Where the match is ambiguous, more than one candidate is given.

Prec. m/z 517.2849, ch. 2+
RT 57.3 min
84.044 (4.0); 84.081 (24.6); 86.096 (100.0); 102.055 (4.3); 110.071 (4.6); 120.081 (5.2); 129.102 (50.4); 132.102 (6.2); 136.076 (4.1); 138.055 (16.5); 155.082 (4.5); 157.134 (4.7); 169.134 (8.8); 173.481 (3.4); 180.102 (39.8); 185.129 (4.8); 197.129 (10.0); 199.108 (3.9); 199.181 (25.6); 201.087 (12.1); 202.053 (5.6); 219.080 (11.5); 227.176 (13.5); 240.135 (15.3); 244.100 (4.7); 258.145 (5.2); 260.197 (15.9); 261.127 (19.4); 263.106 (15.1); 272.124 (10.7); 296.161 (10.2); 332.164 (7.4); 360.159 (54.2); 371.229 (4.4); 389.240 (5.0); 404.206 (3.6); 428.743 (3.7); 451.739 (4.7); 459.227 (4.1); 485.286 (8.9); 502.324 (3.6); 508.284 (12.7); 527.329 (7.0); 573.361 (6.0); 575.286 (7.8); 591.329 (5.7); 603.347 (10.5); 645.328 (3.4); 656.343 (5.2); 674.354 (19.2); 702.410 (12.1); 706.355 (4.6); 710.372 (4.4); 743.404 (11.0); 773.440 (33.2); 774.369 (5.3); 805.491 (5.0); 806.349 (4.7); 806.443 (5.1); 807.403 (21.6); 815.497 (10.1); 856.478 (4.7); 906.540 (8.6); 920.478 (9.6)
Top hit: LM[Oxidation]AEALEKL, probability 0.99
Calculated monoisotopic mass: 1032.5525 Da | Error: +2.6 ppm | Bond coverage: 8 of 8 | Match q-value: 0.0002 | Observed mass: 1032.555 Da | Order not fixed by the main ion series: none
Assigned peaks:
86.10  imm. L/I
773.44  y7
84.08  imm. K-NH3
261.13  b2
260.20  y2
508.28  prec-H2O(2+)
702.41  y6
272.12  internal-AEA
197.13  b2-CH4SO
920.48  y8
485.29  prec-CH4SO(2+)
332.16  b3
132.10  y1
573.36  y5
774.37  b7
389.24  y3
451.74  b8(2+)
856.48  y8-CH4SO
710.37  b7-CH4SO
371.23  y3-H2O
102.06  imm. E
84.04  imm. E-H2O
502.32  y4
645.33  b6

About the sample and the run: The material is from Homo sapiens. Digestion enzyme: none used. Fragmentation by HCD; spectra measured on Orbitrap Fusion.